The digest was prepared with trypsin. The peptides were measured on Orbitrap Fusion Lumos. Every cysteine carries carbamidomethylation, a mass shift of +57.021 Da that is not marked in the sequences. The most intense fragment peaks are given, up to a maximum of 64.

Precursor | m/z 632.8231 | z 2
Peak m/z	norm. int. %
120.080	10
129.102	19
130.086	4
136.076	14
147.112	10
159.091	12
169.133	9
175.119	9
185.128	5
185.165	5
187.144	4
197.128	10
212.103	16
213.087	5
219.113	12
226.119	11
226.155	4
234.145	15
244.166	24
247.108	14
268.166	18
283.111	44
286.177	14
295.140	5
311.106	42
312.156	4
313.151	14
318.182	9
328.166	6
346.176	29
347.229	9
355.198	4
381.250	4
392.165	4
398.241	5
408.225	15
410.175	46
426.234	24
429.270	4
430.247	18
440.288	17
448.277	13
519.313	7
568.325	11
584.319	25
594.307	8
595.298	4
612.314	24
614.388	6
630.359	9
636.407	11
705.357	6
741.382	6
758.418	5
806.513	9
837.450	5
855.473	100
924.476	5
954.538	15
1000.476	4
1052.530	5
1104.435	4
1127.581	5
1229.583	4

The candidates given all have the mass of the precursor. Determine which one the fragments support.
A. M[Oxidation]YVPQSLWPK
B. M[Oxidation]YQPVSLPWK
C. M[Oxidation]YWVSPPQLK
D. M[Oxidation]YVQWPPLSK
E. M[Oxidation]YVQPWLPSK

Answer A: M[Oxidation]YVPQSLWPK. b and y ions matched to peaks: 9 for A, 5 for B, 3 for C, 7 for D and 7 for E.

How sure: firm, 99%
Assignments:
ion	m/z
y1	147.112
y2	244.166
y3	430.247
y5	630.359
y6	758.418
y7	855.473
y8	954.538
b2	311.106
b3	410.175
y1-H2O	129.102
y1-NH3	130.086
y2-H2O	226.155
y6-NH3	741.382
y7-H2O	837.450
b2-CH4SO	247.108
b3-CH4SO	346.176
b3-H2O	392.165
a2	283.111
int VP-CO	169.133
int VP	197.128
int PQ	226.119
int PQS-H2O	295.140
int PQS	313.151
int PQSL	426.234
int PQSLW	612.314
Imm-Y	136.076
Imm-W	159.091